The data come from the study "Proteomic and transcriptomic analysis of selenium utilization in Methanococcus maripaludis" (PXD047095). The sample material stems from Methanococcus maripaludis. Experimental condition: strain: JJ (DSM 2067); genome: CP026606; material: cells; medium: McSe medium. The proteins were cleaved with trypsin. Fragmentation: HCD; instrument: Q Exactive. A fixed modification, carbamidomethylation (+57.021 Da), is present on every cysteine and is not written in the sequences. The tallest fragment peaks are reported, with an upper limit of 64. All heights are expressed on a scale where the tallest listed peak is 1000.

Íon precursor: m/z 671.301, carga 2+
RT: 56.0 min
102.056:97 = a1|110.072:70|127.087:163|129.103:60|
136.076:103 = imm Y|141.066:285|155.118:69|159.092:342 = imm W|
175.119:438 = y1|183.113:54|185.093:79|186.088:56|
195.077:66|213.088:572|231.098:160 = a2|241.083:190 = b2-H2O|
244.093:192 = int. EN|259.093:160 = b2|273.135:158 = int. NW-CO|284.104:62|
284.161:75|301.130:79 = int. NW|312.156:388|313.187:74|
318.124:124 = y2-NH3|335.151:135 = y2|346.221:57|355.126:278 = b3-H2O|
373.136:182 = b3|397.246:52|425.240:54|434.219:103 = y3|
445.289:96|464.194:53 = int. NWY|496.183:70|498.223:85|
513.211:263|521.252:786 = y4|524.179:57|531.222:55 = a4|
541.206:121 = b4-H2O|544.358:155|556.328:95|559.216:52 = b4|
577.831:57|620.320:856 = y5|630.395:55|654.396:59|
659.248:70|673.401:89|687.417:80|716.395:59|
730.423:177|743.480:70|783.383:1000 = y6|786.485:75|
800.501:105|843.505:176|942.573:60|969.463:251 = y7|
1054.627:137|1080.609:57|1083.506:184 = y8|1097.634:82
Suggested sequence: EENWYVSVCR (99%)
Modifications: only the fixed ones | Formula: C58H84N16O19S | Share of listed intensity explained: 58% | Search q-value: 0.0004 | Taxon: Methanococcus maripaludis | Observed mass: 1340.587 Da